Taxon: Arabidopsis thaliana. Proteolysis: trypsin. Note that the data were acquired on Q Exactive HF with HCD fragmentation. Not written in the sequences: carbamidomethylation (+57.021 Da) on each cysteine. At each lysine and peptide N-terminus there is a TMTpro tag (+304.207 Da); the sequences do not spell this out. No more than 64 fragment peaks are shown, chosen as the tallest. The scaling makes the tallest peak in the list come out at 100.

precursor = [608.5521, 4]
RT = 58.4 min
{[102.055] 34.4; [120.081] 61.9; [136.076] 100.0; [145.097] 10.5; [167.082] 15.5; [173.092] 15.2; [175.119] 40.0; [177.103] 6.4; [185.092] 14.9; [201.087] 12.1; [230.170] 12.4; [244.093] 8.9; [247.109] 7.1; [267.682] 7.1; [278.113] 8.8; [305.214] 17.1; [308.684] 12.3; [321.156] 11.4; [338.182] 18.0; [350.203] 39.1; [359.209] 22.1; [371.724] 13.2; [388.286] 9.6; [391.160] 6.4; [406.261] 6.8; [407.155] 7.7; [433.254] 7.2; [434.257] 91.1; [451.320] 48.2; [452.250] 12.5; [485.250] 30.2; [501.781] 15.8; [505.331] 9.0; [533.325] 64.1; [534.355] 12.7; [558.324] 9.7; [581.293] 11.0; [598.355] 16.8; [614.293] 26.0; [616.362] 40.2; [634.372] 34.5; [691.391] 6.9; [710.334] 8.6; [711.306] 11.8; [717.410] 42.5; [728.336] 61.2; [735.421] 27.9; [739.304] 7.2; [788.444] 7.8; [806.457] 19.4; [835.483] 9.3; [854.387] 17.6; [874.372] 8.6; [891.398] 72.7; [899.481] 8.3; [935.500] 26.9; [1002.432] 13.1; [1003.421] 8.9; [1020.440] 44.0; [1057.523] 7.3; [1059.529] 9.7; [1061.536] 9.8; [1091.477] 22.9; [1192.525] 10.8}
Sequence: M[+15.9949]EESGFESTTISDVM[+15.9949]K
Conf.: 0.90
Mods: oxidation on M1 and oxidation on M15 | Elemental formula: C90[13C]14H169N19[15N]4O38S2 | Calculated mass: 2430.1791 Da | Precursor mass error: +0.1 ppm | Explained intensity: 18% | Bonds covered: 7 of 15 | Precursor neutral mass: 2430.179 Da
Peak identities:
y1	451.320
y2	598.355
y5	899.481
b1	452.250
b2	581.293
b3	710.334
b5	854.387
y2-CH4SO	534.355
y5-CH4SO	835.483
immonium E	102.055
immonium F	120.081
cleaved tag	305.214
Looks chimeric with: EVTTAEYNEFYR (3+, m/z 609.30): y1 175.119, y2 338.182, y3 485.250, b2 533.325, y4 614.293, b3 634.372, y5 728.336, b4 735.421, b5 806.457, y6 891.398, b6 935.500, y7 1020.440, y8 1091.477, y9 1192.525